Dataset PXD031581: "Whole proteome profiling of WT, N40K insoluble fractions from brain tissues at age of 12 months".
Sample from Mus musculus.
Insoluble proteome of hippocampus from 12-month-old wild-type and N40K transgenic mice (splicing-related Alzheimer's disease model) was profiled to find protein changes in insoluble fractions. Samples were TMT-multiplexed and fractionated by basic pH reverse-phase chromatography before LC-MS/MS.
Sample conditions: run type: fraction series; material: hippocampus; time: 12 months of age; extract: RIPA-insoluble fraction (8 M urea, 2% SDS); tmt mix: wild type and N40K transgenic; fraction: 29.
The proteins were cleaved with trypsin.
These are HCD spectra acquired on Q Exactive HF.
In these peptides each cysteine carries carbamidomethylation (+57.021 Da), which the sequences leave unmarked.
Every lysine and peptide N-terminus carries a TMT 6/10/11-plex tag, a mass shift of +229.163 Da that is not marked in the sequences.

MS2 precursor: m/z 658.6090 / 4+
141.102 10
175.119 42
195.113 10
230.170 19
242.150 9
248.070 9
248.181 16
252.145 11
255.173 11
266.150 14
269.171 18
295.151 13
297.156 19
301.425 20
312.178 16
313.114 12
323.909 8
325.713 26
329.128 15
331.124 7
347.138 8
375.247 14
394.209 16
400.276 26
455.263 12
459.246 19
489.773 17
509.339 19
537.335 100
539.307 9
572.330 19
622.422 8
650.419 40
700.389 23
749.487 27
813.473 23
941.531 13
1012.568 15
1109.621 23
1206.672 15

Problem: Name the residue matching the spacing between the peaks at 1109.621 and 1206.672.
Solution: The gap amounts to 97.051; the matching residue is proline (P) at residue mass 97.053.

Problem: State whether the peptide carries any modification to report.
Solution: No reportable modification.

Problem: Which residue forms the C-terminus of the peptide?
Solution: Arginine, written R.

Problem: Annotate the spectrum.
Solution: 537.335 = b_3+; 175.119 = y_1+; 650.419 = b_4+; 749.487 = b_5+; 325.713 = b_4++; 400.276 = b_2+; 700.389 = y_5+; 1109.621 = y_9+; 813.473 = y_6+; 509.339 = a_3+; 572.330 = y_4+; 297.156 = int PAQ; 230.170 = cleaved tag; 459.246 = y_3+; 269.171 = b_3++; 489.773 = b_7-H2O++; 312.178 = y_2+; 394.209 = int PPAQ; 1012.568 = y_8+; 329.128 = int VCS-H2O; 1206.672 = y_10+; 375.247 = b_5++; 266.150 = int PPA; 295.151 = y_2-NH3+; 941.531 = y_7+; 455.263 = b_6++; 313.114 = int QSD-H2O; 195.113 = int PP; 242.150 = int QL; 539.307 = b_8-H2O++; 248.070 = int CS; 347.138 = int VCS; 622.422 = a_4+; 331.124 = int QSD

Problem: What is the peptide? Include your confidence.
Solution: LGHLVCSVQSDPPAQLQLFHR (99%)

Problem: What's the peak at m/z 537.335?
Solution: You are looking at b_3+ at m/z 537.335, which corresponds to the first 3 residues (LGH), charge 1+.

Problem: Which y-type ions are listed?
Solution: y1, y2, y3, y4, y5, y6, y7, y8, y9 and y10.